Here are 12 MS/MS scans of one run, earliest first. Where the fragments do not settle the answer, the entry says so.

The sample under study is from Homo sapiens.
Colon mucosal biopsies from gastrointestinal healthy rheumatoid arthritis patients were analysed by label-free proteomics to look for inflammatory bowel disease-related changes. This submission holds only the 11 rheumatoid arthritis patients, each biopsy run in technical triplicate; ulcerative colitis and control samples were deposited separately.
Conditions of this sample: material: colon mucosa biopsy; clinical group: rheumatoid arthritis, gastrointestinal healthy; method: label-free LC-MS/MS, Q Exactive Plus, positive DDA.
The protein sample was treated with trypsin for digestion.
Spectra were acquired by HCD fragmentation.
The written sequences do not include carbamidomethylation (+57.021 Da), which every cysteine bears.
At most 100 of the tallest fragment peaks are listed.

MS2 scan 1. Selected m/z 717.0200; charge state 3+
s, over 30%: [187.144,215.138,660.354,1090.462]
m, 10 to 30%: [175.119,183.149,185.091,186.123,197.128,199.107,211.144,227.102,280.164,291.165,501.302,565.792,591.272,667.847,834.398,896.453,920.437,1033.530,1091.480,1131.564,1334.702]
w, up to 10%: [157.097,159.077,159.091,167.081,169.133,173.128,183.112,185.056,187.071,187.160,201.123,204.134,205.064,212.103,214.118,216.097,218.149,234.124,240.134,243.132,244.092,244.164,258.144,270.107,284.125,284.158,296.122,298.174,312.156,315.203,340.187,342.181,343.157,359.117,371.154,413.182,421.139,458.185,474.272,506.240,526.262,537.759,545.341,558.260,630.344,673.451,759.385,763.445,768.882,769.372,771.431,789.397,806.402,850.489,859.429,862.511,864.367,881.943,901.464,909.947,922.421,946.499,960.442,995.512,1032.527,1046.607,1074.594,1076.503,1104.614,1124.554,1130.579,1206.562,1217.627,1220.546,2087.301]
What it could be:
* TLDGPESNPLEVHEEPLSGK selected as M+1 (90%)
Cleavages seen: 11 of 19 | Protein match: Raftlin (RFTN1, Q14699)
Matched peaks:
y2-H2O 186.12
a2 187.14
b2-H2O 197.13
y2 204.13
b2 215.14
internal LSG-H2O 240.13
internal LSG 258.14
internal DGP 270.11
internal PLS-H2O 280.16
internal GPE 284.13
y3 291.17
internal PLS 298.17
b3-H2O 312.16
internal PLE 340.19
internal GPES 371.15
y5 501.30
y6 630.34
y12++ 667.85
y7 759.39
y8 896.45
y17++ 909.95
b17-H2O++ 920.44
y9 995.51
y10 1124.55
y12 1334.70

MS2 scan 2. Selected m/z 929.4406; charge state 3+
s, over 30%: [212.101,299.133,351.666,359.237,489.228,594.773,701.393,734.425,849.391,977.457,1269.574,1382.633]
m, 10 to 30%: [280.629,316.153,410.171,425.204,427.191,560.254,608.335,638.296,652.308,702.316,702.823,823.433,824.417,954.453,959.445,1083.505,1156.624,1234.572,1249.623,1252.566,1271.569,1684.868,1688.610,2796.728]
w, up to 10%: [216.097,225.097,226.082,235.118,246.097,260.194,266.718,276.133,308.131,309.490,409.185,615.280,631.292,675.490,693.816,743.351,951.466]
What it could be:
* HSTPHAAFQPNSQIGEEMSQNSFIK selected as M+1 (90%)
Cleavages seen: 16 of 24 | Protein match: Apoptotic chromatin condensation inducer in the nucleus (ACIN1, Q9UKV3)
Matched peaks:
b4++ 212.10
internal SQ 216.10
b2 225.10
internal PH 235.12
y2 260.19
internal FQ 276.13
b5++ 280.63
internal PNS 299.13
b3-H2O 308.13
b6++ 316.15
b7++ 351.67
b8++ 425.20
internal QPNS 427.19
b9++ 489.23
b5 560.25
b11++ 594.77
y5 608.34
b6 631.29
b12++ 638.30
b13-NH3++ 693.82
b13++ 702.32
b13++ 13C 702.82
y7 823.43
b8 849.39
y8 954.45
b9-H2O 959.45
b9 977.46
y9 1083.51
y11-NH3 1252.57
y11 1269.57
y12 1382.63

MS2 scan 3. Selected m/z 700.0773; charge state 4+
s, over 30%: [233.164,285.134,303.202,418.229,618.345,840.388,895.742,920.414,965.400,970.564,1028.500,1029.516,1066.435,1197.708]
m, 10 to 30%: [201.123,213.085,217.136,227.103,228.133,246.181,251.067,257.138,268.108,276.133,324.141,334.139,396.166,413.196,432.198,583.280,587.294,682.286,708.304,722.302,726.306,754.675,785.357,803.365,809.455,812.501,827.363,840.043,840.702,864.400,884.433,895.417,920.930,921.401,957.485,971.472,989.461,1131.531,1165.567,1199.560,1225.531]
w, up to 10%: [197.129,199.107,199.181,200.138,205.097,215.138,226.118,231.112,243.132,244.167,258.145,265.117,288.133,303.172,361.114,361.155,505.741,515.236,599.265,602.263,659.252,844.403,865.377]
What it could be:
* LFQFHFHWGSTNEHGSEHTVDGVK selected as M+1 (90%)
Cleavages seen: 12 of 23 | Protein match: Carbonic anhydrase 1 (CA1, P00915)
Matched peaks:
a2 233.16
y2 246.18
y3 303.20
y4 418.23
y12+++ 432.20
y10-H2O++ 505.74
y11++ 583.28
y6 618.35
y21+++ 803.37
y16++ 827.36
y8 884.43
y17++ 920.41
b7 957.49
y9 971.47
y10 1028.50
y11 1165.57

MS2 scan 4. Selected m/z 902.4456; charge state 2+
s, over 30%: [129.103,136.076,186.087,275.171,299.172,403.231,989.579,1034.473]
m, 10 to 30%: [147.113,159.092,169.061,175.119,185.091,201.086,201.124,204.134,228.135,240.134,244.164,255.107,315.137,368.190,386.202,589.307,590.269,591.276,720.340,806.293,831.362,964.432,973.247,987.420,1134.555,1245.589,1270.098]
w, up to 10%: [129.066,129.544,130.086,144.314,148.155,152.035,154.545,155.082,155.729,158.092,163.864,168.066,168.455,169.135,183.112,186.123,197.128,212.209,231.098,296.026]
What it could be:
* GQLSR[+0.9840]QVADQMWQAGK (65%)
* GQLSRQ[+0.9840]VADQMWQAGK (20%)
* GQLSRQVADQMWQAGK selected as M+1 (5%)
Protein match: Protein YIPF3 (YIPF3, Q9GZM5)
Matched peaks (top candidate):
internal AG 129.07
y1-H2O 129.10
y1-NH3 130.09
y1 147.11
a2 158.09
Imm-W 159.09
b2-NH3 169.06
internal LS-H2O 183.11
b2 186.09
y2-H2O 186.12
internal LS 201.12
y2 204.13
internal QV 228.14
y3 275.17
b3 299.17
b4-H2O 368.19
b4 386.20
y4 403.23
y5 589.31
y9 1034.47

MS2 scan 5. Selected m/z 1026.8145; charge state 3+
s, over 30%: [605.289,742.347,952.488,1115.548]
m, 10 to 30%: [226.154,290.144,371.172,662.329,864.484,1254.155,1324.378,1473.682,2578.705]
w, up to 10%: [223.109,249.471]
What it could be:
* WTTAPKPTMADELYNQDYPIHSVEDR selected as M+1 (50%)
* WTTAPKPTMADELYN[+0.9840]QDYPIHSVEDR (5%)
Either deamidation, or the instrument picked a heavier isotope.
Matched peaks (top candidate):
internal PK 226.15
y2 290.14
b3-H2O 371.17
y5 605.29
y6 742.35
y8 952.49
y9 1115.55

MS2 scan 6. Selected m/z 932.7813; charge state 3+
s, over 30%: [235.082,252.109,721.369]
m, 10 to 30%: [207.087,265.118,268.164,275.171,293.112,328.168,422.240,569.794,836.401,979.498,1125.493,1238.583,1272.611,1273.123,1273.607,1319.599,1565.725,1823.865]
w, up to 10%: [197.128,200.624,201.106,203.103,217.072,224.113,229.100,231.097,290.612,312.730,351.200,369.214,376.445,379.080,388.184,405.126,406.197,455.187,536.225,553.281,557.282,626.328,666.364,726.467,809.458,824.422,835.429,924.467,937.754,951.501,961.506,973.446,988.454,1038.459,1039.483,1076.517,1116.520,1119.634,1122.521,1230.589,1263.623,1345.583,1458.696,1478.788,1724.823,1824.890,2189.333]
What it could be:
* NHPVATLMATGHPMVISSDDPAMFGAK selected as M+1 (90%)
Cleavages seen: 11 of 26 | Protein match: Adenosine deaminase 2 (ADA2, Q9NZK5)
Matched peaks:
internal PV 197.13
internal PM-CO 201.11
a2 224.11
internal PM 229.10
b2-NH3 235.08
b2 252.11
internal PVA 268.16
y3 275.17
internal PMV 328.17
internal PVAT 369.21
internal SSDD 405.13
y4 422.24
y5 553.28
y7 721.37
y8 836.40
y10 1038.46
b11-NH3 1076.52
y11 1125.49
b12 1230.59
y12 1238.58
y25-H2O++ 1263.62
y25++ 1272.61
y25++ 13C 1273.12
b14 1458.70
y15 1565.73

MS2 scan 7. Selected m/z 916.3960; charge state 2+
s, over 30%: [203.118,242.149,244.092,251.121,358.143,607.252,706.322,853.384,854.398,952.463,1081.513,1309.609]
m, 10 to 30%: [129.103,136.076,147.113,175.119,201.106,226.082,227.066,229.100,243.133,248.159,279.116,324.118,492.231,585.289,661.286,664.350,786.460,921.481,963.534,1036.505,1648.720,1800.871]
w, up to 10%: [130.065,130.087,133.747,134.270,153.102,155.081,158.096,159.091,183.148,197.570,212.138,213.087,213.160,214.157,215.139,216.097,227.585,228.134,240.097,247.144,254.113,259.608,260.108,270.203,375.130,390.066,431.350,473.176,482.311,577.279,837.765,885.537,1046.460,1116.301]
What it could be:
* FMQDPMEVFVDDETK selected as M+1 (75%)
* FMQ[+0.9840]DPMEVFVDDETK (15%)
Either deamidation, or the instrument picked a heavier isotope.
Protein match: ATP-dependent RNA helicase DDX39A (DDX39A, O00148)
Matched peaks (top candidate):
y1-H2O 129.10
y1-NH3 130.09
y1 147.11
y2 248.16
a2 251.12
b2 279.12
internal PME 358.14
internal MQD 375.13
y4 492.23
y5 607.25
y6 706.32
y7 853.38
y8 952.46
y9 1081.51
y11 1309.61

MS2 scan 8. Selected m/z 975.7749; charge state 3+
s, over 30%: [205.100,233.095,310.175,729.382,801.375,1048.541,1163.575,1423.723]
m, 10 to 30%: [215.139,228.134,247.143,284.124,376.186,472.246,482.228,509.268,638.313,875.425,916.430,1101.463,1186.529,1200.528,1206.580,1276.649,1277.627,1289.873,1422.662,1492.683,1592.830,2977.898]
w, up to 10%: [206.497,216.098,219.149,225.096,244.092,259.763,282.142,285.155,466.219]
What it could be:
* TMVGFGPEDDHFVAELTYNYGVGDYK selected as M+1 (60%)
Matched peaks:
a2 205.10
internal LT 215.14
internal FV-CO 219.15
b2 233.10
internal FV 247.14
y5-H2O++ 282.14
internal GPE 284.12
y2 310.18
y4 482.23
y6 638.31
y7 801.38
y13 1492.68

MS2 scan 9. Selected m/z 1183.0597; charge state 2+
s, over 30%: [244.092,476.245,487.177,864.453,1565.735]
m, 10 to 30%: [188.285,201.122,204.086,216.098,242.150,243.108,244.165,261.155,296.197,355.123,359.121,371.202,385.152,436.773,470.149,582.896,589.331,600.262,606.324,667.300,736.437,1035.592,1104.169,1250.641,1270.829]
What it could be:
* DQDQLQAWESEGLFQISQNK selected as M+1 (90%)
Cleavages seen: 10 of 19 | Protein match: UDP-N-acetylhexosamine pyrophosphorylase (UAP1, Q16222)
Matched peaks:
internal IS 201.12
a2 216.10
internal QL 242.15
internal QN 243.11
b2 244.09
y2 261.16
b3 359.12
y3-H2O 371.20
b4-NH3 470.15
y4 476.25
b4 487.18
y5 589.33
b5 600.26
y7 864.45
y11 1250.64
y13 1565.74

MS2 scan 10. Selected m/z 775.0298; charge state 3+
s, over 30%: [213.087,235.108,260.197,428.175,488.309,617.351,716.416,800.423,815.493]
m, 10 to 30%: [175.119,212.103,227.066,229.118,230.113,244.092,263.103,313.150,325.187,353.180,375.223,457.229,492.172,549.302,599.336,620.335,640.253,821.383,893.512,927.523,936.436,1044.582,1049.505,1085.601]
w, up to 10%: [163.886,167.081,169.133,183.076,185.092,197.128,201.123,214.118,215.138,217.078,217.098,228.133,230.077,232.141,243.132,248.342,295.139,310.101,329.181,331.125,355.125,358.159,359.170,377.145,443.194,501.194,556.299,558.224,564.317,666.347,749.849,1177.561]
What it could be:
* DFNDPSQDPDFTQVVELDLK selected as M+1 (90%)
Cleavages seen: 10 of 19 | Protein match: Cytoplasmic aconitate hydratase (ACO1, P21399)
Matched peaks:
a2 235.11
y2 260.20
b2 263.10
internal PSQ-H2O 295.14
internal PSQ 313.15
internal TQV 329.18
internal SQD 331.13
internal ELD 358.16
y3 375.22
b3 377.15
internal DPSQ 428.18
internal VELD 457.23
y4 488.31
b4 492.17
y5-H2O 599.34
y5 617.35
internal PSQDPD 640.25
y6 716.42
y7 815.49
y9 1044.58

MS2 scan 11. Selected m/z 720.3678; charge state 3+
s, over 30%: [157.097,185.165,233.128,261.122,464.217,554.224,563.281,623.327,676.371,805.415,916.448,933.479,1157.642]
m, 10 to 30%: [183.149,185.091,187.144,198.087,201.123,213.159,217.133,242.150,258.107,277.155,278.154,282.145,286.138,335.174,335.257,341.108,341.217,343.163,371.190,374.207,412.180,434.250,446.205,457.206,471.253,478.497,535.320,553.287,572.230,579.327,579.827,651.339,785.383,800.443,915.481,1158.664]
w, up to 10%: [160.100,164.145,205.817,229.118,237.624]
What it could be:
* VIQGDGVDIN[+0.9840]TLQEIVEGMK (85%)
Cleavages seen: 9 of 19 | Protein match: Nicotinamide phosphoribosyltransferase (NAMPT, P43490)
Matched peaks:
internal GV 157.10
a2 185.17
internal DI-CO 201.12
b2 213.16
internal DI 229.12
internal IQ 242.15
internal QE 258.11
y2-NH3 261.12
y2 278.15
y5++ 282.15
internal VEG 286.14
y3 335.17
b3 341.22
internal LQE 371.19
y4-H2O 446.21
y4 464.22
y5 563.28
b7-H2O 651.34
y6 676.37
y7 805.42
y8-NH3 916.45
y8 933.48

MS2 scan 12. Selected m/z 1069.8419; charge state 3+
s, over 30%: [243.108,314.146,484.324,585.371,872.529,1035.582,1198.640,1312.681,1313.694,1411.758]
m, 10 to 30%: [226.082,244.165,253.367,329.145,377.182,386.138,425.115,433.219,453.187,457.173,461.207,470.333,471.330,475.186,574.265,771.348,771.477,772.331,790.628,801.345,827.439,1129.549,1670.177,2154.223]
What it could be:
* NQAFIEMNTEEAANTMVNYYTSVTPVLR selected as M+1 (85%)
Cleavages seen: 11 of 27 | Protein match: Polypyrimidine tract-binding protein 1 (PTBP1, P26599)
Matched peaks:
b2-NH3 226.08
b2 243.11
b3 314.15
internal VNY 377.18
a4 433.22
b4 461.21
y4 484.32
y5 585.37
y7 771.48
y8 872.53
y9 1035.58
y10 1198.64
y11 1312.68
y11 13C 1313.69
y12 1411.76